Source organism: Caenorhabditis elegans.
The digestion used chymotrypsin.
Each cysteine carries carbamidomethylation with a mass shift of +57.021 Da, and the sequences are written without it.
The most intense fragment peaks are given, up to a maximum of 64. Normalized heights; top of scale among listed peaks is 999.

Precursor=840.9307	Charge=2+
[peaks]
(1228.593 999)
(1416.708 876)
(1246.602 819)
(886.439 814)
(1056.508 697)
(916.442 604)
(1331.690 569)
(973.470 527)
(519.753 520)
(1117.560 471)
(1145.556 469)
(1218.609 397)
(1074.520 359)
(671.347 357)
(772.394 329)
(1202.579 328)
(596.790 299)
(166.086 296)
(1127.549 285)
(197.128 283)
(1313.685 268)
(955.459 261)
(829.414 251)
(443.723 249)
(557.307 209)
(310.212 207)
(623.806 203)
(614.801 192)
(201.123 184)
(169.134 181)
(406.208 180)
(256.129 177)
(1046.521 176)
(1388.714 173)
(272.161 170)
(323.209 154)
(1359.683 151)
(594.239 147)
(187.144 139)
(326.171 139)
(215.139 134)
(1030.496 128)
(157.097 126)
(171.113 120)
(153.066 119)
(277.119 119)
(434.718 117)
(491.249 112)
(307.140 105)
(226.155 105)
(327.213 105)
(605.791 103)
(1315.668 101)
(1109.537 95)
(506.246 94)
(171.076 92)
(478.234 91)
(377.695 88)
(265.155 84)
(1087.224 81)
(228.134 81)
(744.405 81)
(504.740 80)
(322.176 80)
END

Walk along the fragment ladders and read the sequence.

Taking the precursor at m/z 840.9307 with its charge of 2+, we get a neutral mass of 1679.847 Da.

Start at 19.018 (water plus a proton) and follow the y series from the C-terminus:
y1 166.086: +147.068 = F
y2 265.155: +99.069 = V
y3 322.176: +57.021 = G
Going from the last y ion to the whole peptide (MH+): 1358.68 = unidentified residues

b series, read from the N-terminus, beginning at a proton (1.007):
b 327.213: +326.206 = unidentified residues
b 557.307: +230.094 = a gap (could be E + T, or M + V, in either order)
b 671.347: +114.040 = N
b 772.394: +101.047 = T
b 829.414: +57.020 = G
b 886.439: +57.025 = G
b 973.470: +87.031 = S
b 1074.520: +101.050 = T
b 1145.556: +71.036 = A
b 1246.602: +101.046 = T
b 1359.683: +113.081 = L/I
b 1416.708: +57.025 = G
What remains between the final b ion and the whole peptide (MH+, less water)? 246.14 = a gap (could be F + V, in either order)

What the steps support is {326.206}{230.094}NTGGSTATLGVF; they leave the rest open. Any L could be I.

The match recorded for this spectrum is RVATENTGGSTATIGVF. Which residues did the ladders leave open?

RVA weighs 326.207, for the gap of 326.206.
TE weighs 230.090, for the gap of 230.094.
Whole peptide: calculated 1679.848 Da, measured 1679.847.

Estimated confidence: 99%
Fragment ions:
  166.086 y1
  265.155 y2
  322.176 y3
  327.213 b3
  557.307 b5
  671.347 b6
  772.394 b7
  829.414 b8
  886.439 b9
  443.723 b9^2
  973.470 b10
  1074.520 b11
  1145.556 b12
  1246.602 b13
  623.806 b13^2
  1359.683 b14
  1416.708 b15
  406.208 b8-H2O^2
  434.718 b9-H2O^2
  955.459 b10-H2O
  478.234 b10-H2O^2
  1056.508 b11-H2O
  1127.549 b12-H2O
  1228.593 b13-H2O
  614.801 b13-H2O^2
  744.405 a7
  1046.521 a11
  1117.560 a12
  1218.609 a13
  1331.690 a14
  1388.714 a15
  157.097 int(GV)
  171.113 int(VA)
  187.144 int(TI-CO)
  197.128 int(TI-H2O)
  215.139 int(TI)
  272.161 int(VAT)